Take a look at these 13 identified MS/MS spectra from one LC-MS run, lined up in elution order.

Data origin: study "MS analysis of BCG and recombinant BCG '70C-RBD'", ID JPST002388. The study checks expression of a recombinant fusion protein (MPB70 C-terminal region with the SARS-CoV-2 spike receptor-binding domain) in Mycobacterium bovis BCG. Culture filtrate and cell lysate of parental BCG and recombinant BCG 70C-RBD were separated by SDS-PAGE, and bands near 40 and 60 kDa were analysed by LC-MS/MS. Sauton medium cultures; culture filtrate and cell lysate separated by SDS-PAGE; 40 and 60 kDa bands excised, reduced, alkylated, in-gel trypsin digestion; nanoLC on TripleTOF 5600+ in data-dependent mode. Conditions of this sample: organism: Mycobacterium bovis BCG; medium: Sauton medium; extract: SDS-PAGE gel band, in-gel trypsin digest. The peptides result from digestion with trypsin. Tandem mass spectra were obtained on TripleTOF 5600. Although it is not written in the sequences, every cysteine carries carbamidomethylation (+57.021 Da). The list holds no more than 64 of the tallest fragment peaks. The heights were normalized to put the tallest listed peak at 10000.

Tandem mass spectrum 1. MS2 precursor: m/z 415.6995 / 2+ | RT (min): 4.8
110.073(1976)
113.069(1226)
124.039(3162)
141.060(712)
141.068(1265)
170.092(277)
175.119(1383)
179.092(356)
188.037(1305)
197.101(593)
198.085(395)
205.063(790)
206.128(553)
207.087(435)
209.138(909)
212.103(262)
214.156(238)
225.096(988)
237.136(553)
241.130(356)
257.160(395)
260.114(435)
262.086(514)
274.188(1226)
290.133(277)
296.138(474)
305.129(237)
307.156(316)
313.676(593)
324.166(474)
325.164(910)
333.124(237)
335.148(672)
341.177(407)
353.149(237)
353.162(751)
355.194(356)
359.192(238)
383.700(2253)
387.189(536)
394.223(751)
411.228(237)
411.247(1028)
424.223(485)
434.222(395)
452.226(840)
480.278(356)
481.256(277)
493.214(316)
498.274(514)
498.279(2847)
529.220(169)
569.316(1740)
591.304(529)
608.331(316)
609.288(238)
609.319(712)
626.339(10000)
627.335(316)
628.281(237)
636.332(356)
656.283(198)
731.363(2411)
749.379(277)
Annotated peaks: 175.119 y_1+, 274.188 y_2+, 411.247 y_3+, 498.279 y_4+, 569.316 y_5+, 626.339 y_6+, 313.676 y_6++, 387.189 y_7++, 205.063 b_2+, 262.086 b_3+, 333.124 b_4+, 656.283 b_7+, 257.160 y_2-NH3+, 394.223 y_3-NH3+, 481.256 y_4-NH3+, 241.130 y_4-NH3++, 608.331 y_6-H2O+, 355.194 y_7-CH4SO++, 141.068 b_2-CH4SO+, 198.085 b_3-CH4SO+, 493.214 b_6-CH4SO+, 305.129 a_4+, 628.281 a_7+, 383.700 prec-CH4SO++, 197.101 internal SH-CO, 207.087 internal SH-H2O, 209.138 internal HV-CO, 225.096 internal SH, 237.136 internal HV, 296.138 internal ASH, 324.166 internal SHV, 353.162 internal GASH, 110.073 immonium H, 627.335 y_6+ M+1
Sequence: GM[Oxidation]GASHVR 0.99
Calculated mass: 829.3865 Da | Matched intensity: 65% | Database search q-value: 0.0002 | Measured neutral mass: 829.384 Da | Stretches of unproven order: none

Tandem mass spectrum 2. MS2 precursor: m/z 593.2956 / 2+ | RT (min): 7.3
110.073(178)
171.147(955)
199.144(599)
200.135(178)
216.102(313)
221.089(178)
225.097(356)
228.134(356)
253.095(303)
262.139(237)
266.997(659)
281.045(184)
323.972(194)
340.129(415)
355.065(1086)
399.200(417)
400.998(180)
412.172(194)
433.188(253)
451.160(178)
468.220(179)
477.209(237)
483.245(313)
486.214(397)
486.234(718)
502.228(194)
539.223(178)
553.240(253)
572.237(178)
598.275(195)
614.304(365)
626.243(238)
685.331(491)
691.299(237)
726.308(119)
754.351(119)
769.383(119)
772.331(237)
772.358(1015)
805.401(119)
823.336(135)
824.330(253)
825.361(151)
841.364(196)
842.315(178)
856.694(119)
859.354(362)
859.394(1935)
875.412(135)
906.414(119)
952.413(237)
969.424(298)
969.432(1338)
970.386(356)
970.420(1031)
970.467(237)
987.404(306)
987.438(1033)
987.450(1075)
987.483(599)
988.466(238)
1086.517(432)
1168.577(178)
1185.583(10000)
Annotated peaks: 262.139 y_2+, 399.200 y_3+, 486.234 y_4+, 685.331 y_6+, 772.358 y_7+, 859.394 y_8+, 987.450 y_9+, 1086.517 y_10+, 199.144 b_2+, 468.220 y_4-H2O+, 754.351 y_7-H2O+, 969.432 y_9-H2O+, 970.420 y_9-NH3+, 769.383 b_8-H2O+, 171.147 a_2+, 1185.583 prec+, 340.129 internal SHD, 110.073 immonium H, 988.466 y_9+ M+1
Sequence: VVQSSAQSHDK 0.99
Calculated mass: 1184.5786 Da | Matched intensity: 63% | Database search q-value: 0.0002 | Measured neutral mass: 1184.577 Da | Stretches of unproven order: A6-Q7, D10-K11

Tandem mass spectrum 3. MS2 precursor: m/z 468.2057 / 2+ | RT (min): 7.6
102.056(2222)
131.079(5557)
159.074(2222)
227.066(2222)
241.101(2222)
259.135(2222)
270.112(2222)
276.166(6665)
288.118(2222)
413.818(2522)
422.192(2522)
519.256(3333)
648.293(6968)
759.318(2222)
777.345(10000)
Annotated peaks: 276.166 y_2+, 519.256 y_4+, 648.293 y_5+, 777.345 y_6+, 159.074 b_2+, 288.118 b_3+, 259.135 y_2-NH3+, 759.318 y_6-H2O+, 270.112 b_3-H2O+, 131.079 a_2+, 102.056 immonium E
Sequence: SAEEQDTR 0.99
Calculated mass: 934.3992 Da | Matched intensity: 83% | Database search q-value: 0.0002 | Measured neutral mass: 934.397 Da | Stretches of unproven order: S1-A2, Q5-D6, T7-R8

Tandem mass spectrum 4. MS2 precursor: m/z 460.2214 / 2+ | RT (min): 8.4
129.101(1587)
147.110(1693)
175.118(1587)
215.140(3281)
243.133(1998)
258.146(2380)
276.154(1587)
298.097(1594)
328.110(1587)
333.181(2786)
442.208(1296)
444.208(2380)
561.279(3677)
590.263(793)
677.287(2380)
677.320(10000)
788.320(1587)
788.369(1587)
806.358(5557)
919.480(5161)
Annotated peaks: 147.110 y_1+, 276.154 y_2+, 333.181 y_3+, 590.263 y_5+, 677.320 y_6+, 806.358 y_7+, 243.133 b_2+, 129.101 y_1-H2O+, 258.146 y_2-H2O+, 444.208 y_4-NH3+, 788.320 y_7-H2O+, 215.140 a_2+
Sequence: LESEQGEK 0.99
Calculated mass: 918.4294 Da | Matched intensity: 65% | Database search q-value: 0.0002 | Measured neutral mass: 918.428 Da | Stretches of unproven order: E4-Q5

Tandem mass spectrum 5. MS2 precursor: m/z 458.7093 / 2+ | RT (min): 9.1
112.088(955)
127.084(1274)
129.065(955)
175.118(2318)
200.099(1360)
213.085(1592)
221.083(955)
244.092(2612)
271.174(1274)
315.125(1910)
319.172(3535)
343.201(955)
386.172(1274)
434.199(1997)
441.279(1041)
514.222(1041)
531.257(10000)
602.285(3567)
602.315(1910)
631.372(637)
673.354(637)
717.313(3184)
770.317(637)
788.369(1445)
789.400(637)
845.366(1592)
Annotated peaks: 175.118 y_1+, 319.172 y_3+, 434.199 y_4+, 531.257 y_5+, 602.285 y_6+, 717.313 y_7+, 788.369 y_8+, 845.366 y_9+, 129.065 b_2+, 200.099 b_3+, 315.125 b_4+, 386.172 b_5+, 514.222 y_5-NH3+, 770.317 y_8-H2O+, 213.085 internal PD, 244.092 internal GAD, 112.088 immonium R-NH3
Sequence: AGADAPDSGR 0.99
Calculated mass: 915.4046 Da | Matched intensity: 81% | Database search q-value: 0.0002 | Measured neutral mass: 915.404 Da | Stretches of unproven order: S8-G9

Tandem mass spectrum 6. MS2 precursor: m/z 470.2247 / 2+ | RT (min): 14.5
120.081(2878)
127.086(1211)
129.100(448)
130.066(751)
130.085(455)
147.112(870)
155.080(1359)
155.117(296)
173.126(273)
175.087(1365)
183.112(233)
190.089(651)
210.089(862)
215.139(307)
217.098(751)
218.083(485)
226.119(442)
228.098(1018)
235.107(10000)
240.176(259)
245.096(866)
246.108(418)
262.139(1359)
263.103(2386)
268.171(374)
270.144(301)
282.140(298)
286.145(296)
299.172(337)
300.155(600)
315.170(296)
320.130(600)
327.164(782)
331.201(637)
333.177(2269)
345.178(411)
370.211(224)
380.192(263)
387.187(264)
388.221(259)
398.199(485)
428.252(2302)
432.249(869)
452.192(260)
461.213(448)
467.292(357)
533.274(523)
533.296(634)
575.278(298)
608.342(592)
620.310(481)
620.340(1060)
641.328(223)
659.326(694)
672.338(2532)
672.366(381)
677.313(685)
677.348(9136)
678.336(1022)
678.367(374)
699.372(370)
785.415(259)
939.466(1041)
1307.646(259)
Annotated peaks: 147.112 y_1+, 262.139 y_2+, 333.177 y_3+, 432.249 y_4+, 533.296 y_5+, 620.340 y_6+, 677.348 y_7+, 263.103 b_2+, 320.130 b_3+, 678.336 b_7+, 129.100 y_1-H2O+, 130.085 y_1-NH3+, 315.170 y_3-H2O+, 659.326 y_7-H2O+, 245.096 b_2-H2O+, 235.107 a_2+, 461.213 prec-H2O++, 228.098 internal GST-H2O, 246.108 internal GST, 286.145 internal VAD, 345.178 internal GSTV, 387.187 internal TVAD, 120.081 immonium F
Sequence: DFGSTVADK 0.99
Calculated mass: 938.4345 Da | Matched intensity: 61% | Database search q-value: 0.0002 | Measured neutral mass: 938.435 Da | Stretches of unproven order: D1-F2

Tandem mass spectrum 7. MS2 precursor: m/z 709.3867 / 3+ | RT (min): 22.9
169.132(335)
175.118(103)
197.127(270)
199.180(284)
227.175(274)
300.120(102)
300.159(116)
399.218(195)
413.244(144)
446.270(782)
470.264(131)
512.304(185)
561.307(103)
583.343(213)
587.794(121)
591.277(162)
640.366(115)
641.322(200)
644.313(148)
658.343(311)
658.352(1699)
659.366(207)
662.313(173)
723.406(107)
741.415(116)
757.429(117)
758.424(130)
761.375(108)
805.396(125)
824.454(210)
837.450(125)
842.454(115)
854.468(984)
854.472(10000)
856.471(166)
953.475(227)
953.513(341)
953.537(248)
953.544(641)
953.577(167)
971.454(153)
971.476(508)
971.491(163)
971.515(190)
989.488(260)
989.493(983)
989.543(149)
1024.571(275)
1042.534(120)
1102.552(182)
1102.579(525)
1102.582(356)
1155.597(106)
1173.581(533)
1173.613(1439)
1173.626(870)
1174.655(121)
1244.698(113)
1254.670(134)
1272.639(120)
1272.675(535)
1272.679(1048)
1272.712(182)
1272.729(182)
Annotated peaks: 175.118 y_1+, 446.270 y_4+, 561.307 y_5+, 658.352 y_6+, 757.429 y_7+, 854.472 y_8+, 953.544 y_9+, 1024.571 y_10+, 227.175 b_2+, 413.244 b_4+, 512.304 b_5+, 583.343 b_6+, 640.366 b_7+, 741.415 b_8+, 842.454 b_9+, 989.493 b_10+, 1102.582 b_11+, 1173.613 b_12+, 1272.679 b_13+, 641.322 y_6-NH3+, 837.450 y_8-NH3+, 723.406 b_8-H2O+, 824.454 b_9-H2O+, 971.491 b_10-H2O+, 1155.597 b_12-H2O+, 1254.670 b_13-H2O+, 199.180 a_2+, 1244.698 a_13+, 169.132 internal VP-CO, 197.127 internal VP, 300.120 internal PDS, 300.159 internal LGE, 399.218 internal LGEV, 659.366 y_6+ M+1
Sequence: ILGEVAGTTM[Oxidation]LAVPVPDSALR 0.99
Calculated mass: 2125.1453 Da | Matched intensity: 72% | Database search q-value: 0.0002 | Measured neutral mass: 2125.138 Da | Stretches of unproven order: G3-E4, S18-L20

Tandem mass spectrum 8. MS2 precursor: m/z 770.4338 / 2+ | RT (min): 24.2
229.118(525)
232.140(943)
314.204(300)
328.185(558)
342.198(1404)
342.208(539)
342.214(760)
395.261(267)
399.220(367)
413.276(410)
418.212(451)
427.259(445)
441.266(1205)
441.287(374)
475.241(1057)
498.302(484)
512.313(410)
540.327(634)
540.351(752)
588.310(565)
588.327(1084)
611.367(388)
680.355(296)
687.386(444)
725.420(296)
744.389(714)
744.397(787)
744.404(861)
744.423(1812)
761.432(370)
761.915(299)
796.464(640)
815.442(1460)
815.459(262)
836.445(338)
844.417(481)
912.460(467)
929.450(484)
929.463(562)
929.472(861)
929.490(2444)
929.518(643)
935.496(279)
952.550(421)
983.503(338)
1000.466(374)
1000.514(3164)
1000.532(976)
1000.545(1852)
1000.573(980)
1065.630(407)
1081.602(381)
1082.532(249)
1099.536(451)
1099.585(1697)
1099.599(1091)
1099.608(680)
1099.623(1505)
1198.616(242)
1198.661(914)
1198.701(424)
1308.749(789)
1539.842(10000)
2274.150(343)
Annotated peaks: 232.140 y_2+, 418.212 y_3+, 475.241 y_4+, 588.327 y_5+, 687.386 y_6+, 744.423 y_7+, 815.459 y_8+, 929.490 y_9+, 1000.532 y_10+, 1099.599 y_11+, 1198.661 y_12+, 229.118 b_2+, 342.198 b_3+, 441.266 b_4+, 540.351 b_5+, 611.367 b_6+, 725.420 b_7+, 796.464 b_8+, 952.550 b_10+, 1065.630 b_11+, 1308.749 b_13+, 912.460 y_9-NH3+, 983.503 y_10-NH3+, 836.445 b_9-NH3+, 935.496 b_10-NH3+, 314.204 a_3+, 413.276 a_4+, 761.432 prec-H2O++, 761.915 prec-NH3++, 328.185 internal DIV, 427.259 internal DIVV
Sequence: LDIVVANAGVLGWGR 0.99
Calculated mass: 1538.8569 Da | Matched intensity: 39% | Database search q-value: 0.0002 | Measured neutral mass: 1538.853 Da | Stretches of unproven order: L1-D2, G14-R15

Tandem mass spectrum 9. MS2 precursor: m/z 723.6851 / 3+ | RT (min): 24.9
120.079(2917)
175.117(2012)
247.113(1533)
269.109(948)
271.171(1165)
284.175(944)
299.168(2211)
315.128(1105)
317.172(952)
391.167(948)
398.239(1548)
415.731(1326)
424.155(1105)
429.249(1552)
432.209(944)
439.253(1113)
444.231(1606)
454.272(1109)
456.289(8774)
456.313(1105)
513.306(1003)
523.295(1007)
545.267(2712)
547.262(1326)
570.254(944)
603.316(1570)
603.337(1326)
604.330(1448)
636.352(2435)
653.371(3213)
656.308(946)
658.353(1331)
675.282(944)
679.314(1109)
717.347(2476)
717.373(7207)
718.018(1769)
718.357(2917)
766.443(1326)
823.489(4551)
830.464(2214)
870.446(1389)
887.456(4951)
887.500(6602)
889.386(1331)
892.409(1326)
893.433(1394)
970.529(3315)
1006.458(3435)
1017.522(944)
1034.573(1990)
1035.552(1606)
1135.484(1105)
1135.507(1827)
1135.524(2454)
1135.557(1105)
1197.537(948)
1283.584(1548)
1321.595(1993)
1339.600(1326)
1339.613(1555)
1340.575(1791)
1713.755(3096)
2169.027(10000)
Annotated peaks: 175.117 y_1+, 456.289 y_4+, 603.337 y_5+, 717.373 y_6+, 830.464 y_7+, 415.731 y_7++, 887.456 y_8+, 444.231 y_8++, 1034.573 y_9+, 299.168 b_4+, 398.239 b_5+, 545.267 b_6+, 892.409 b_9+, 1006.458 b_10+, 1135.507 b_11+, 1339.600 b_13+, 1713.755 b_16+, 439.253 y_4-NH3+, 653.371 y_6-CH4SO+, 870.446 y_8-NH3+, 1017.522 y_9-NH3+, 656.308 b_7-H2O+, 1321.595 b_13-H2O+, 271.171 a_4+, 718.018 prec-NH3+++, 2169.027 prec+, 247.113 internal VM[Oxidation], 315.128 internal ANE, 424.155 internal M[Oxidation]EF, 120.079 immonium F, 718.357 prec-NH3+++ M+1
Sequence: AAGVVM[Oxidation]EFANEFGLNM[Oxidation]PIAR 0.99
Calculated mass: 2168.0394 Da | Matched intensity: 60% | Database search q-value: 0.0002 | Measured neutral mass: 2168.033 Da | Stretches of unproven order: A1-V4, E7-A9, P17-A19

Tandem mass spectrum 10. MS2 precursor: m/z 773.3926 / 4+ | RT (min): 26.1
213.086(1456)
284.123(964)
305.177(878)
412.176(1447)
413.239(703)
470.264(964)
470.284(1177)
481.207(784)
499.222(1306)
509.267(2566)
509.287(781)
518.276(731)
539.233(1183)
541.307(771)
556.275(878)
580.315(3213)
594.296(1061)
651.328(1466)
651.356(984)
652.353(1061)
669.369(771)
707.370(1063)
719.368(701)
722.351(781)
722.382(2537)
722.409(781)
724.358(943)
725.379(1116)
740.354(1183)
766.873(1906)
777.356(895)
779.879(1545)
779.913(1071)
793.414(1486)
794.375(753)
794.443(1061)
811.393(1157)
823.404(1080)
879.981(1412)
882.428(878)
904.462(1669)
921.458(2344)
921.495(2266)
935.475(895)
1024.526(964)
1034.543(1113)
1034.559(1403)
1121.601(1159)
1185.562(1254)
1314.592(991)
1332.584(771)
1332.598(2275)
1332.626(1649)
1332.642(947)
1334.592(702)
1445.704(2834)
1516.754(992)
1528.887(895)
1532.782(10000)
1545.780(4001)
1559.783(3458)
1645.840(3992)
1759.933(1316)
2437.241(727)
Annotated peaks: 305.177 y_3+, 509.267 y_5+, 580.315 y_6+, 651.356 y_7+, 722.382 y_8+, 793.414 y_9+, 921.495 y_10+, 1034.559 y_11+, 1121.601 y_12+, 1532.782 y_16+, 766.873 y_16++, 1645.840 y_17+, 823.404 y_17++, 879.981 y_18++, 556.275 b_6+, 669.369 b_7+, 1185.562 b_13+, 1332.626 b_14+, 1445.704 b_15+, 904.462 y_10-NH3+, 539.233 b_6-NH3+, 652.353 b_7-NH3+, 1314.592 b_14-H2O+, 1545.780 prec++, 213.086 internal PD, 284.123 internal PDA, 499.222 internal PDAQS
Sequence: GLGEAQLGNSSGNFLLPDAQSIQAAAAGFASK 0.90
Calculated mass: 3089.5418 Da | Matched intensity: 57% | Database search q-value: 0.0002 | Measured neutral mass: 3089.541 Da | Stretches of unproven order: G1-Q6, G8-N13, P17-Q20, G28-F29, A30-K32

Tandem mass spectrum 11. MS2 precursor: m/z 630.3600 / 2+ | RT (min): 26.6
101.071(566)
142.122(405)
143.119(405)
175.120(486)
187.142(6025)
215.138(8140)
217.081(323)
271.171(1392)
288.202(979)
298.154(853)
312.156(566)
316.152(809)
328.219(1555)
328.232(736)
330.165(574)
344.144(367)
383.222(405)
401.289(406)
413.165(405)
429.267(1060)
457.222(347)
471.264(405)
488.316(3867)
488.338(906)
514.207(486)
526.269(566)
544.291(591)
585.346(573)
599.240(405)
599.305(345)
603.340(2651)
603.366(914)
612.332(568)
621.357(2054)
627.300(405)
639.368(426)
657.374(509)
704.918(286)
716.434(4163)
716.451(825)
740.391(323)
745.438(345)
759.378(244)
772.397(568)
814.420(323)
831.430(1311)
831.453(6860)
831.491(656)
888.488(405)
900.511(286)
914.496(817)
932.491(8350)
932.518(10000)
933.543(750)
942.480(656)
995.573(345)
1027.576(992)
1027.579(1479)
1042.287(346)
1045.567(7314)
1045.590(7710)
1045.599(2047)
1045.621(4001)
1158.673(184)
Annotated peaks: 175.120 y_1+, 288.202 y_2+, 401.289 y_3+, 488.316 y_4+, 603.340 y_5+, 716.434 y_6+, 831.453 y_7+, 932.518 y_8+, 1045.590 y_9+, 1158.673 y_10+, 215.138 b_2+, 328.219 b_3+, 429.267 b_4+, 544.291 b_5+, 657.374 b_6+, 772.397 b_7+, 271.171 y_2-NH3+, 585.346 y_5-H2O+, 814.420 y_7-NH3+, 914.496 y_8-H2O+, 1027.579 y_9-H2O+, 526.269 b_5-H2O+, 639.368 b_6-H2O+, 187.142 a_2+, 621.357 prec-H2O++, 217.081 internal TD, 312.156 internal LTD-H2O, 316.152 internal LDS, 330.165 internal LTD, 344.144 internal DLD
Sequence: TLLTDLDSILR 0.99
Calculated mass: 1258.7133 Da | Matched intensity: 63% | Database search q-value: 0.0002 | Measured neutral mass: 1258.705 Da | Stretches of unproven order: none

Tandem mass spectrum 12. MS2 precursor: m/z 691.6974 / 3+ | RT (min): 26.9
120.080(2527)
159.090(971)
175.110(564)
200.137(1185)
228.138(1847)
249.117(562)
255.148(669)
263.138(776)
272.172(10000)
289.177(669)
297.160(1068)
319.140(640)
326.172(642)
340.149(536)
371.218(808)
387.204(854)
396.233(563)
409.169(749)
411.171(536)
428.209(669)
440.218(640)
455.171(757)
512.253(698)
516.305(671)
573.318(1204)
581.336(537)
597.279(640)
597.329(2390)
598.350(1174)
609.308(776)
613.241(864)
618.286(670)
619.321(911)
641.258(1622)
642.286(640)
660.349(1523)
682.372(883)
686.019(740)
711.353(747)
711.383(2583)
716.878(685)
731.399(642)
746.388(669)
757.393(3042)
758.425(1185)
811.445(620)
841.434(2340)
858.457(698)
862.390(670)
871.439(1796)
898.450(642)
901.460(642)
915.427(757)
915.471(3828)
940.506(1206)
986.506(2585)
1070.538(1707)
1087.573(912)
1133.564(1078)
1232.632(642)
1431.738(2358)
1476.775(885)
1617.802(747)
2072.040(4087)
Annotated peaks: 272.172 y_2+, 387.204 y_3+, 597.329 y_5+, 711.383 y_6+, 858.457 y_7+, 915.471 y_8+, 986.506 y_9+, 1133.564 y_10+, 1232.632 y_11+, 228.138 b_2+, 598.350 b_6+, 841.434 b_8+, 940.506 b_9+, 1087.573 b_10+, 1476.775 b_14+, 255.148 y_2-NH3+, 898.450 y_8-NH3+, 871.439 y_16-NH3++, 297.160 b_3-H2O+, 396.233 b_4-H2O+, 581.336 b_6-NH3+, 1070.538 b_10-NH3+, 200.137 a_2+, 686.019 prec-NH3+++, 319.140 internal GFN, 326.172 internal PLD, 428.209 internal ALNE, 440.218 internal NPLD, 120.080 immonium F
Sequence: NLSVALNEVFAGFNPLDPR 0.99
Calculated mass: 2072.0691 Da | Matched intensity: 57% | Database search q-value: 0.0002 | Measured neutral mass: 2072.070 Da | Stretches of unproven order: N1-L2, S3-L6, N7-E8, P15-L16, P18-R19

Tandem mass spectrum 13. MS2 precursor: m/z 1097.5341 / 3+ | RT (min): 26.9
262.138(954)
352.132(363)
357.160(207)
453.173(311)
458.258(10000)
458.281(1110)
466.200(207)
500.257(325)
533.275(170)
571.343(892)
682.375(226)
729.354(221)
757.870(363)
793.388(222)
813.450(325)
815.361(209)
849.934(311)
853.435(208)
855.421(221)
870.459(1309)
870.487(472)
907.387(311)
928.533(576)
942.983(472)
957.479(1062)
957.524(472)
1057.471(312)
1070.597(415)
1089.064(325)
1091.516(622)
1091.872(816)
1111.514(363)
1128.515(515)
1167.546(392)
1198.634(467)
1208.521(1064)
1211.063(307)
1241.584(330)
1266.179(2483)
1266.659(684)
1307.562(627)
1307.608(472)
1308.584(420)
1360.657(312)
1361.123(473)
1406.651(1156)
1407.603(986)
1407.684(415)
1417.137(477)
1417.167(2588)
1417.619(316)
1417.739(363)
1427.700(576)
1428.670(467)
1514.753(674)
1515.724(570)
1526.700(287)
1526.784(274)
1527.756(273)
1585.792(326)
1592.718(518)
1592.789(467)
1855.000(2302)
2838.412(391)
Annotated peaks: 262.138 y_2+, 458.258 y_4+, 571.343 y_5+, 813.450 y_7+, 870.459 y_8+, 957.479 y_9+, 1070.597 y_10+, 1198.634 y_12+, 729.354 y_15++, 1514.753 y_16+, 757.870 y_16++, 1585.792 y_17+, 793.388 y_17++, 849.934 y_18++, 942.983 y_19++, 2838.412 y_28+, 352.132 b_3+, 453.173 b_4+, 907.387 b_8+, 1208.521 b_11+, 1307.562 b_12+, 1406.651 b_13+, 1592.718 b_14+, 682.375 y_6-NH3+, 853.435 y_8-NH3+, 1091.516 prec-H2O+++, 1091.872 prec-NH3+++, 1308.584 b_12+ M+1
Sequence: GFM[Oxidation]TPDEISDVVVWLAGDGSGALSGNQIPVDK 0.99
Calculated mass: 3289.5813 Da | Matched intensity: 54% | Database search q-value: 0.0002 | Measured neutral mass: 3289.580 Da | Stretches of unproven order: G1-M3, P5-I8, S9-V11, D18-S20, G21-A22, N26-Q27, P29-V30, D31-K32